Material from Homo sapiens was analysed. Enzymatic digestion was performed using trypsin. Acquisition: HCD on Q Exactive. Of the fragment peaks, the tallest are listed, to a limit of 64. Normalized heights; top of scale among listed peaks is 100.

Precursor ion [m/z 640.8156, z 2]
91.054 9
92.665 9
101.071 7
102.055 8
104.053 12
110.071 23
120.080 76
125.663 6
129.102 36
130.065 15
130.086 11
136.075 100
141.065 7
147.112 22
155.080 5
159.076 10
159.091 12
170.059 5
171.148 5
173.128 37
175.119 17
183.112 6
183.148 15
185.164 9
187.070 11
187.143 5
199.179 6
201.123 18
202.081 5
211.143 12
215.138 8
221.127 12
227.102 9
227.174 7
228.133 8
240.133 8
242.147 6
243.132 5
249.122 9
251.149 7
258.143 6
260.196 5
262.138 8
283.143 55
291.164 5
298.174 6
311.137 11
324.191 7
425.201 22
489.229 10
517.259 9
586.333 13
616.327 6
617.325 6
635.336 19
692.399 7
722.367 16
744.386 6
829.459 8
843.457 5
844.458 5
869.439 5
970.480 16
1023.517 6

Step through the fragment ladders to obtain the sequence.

Converting the precursor at m/z 640.8156 (2+) to neutral mass gives 1279.617 Da.

With water plus a proton (19.018) as the starting point, the y ladder from the C-terminus reads:
y1 147.112: +128.094 = K
y2 262.138: +115.026 = D
y3 425.201: +163.063 = Y
y5 635.336: +210.135 = possibly L/I + P (order not shown)
y6 722.367: +87.031 = S
y7 869.439: +147.072 = F
y8 970.480: +101.041 = T
The last y ion falls 310.14 short of MH+, which corresponds to possibly F + Y (order not shown)

That gives [310.14]TFS[210.135]YDK; these steps do not settle the rest.

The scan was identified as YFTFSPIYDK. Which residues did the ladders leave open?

- YF: calculated 310.132, observed 310.14
- PI: calculated 210.137, observed 210.135
Total: 1279.612 Da calculated, 1279.617 Da from the precursor.

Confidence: confident
Peak assignments: 120.080 = Imm-F; 129.102 = y1-H2O; 130.086 = y1-NH3; 136.075 = Imm-Y; 147.112 = y1; 183.148 = PI-CO internal; 211.143 = PI internal; 221.127 = FT-CO internal; 249.122 = FT internal; 262.138 = y2; 283.143 = a2; 298.174 = SPI internal; 311.137 = b2; 425.201 = y3; 489.229 = PIYD internal; 617.325 = y5-H2O; 635.336 = y5; 722.367 = y6; 869.439 = y7; 970.480 = y8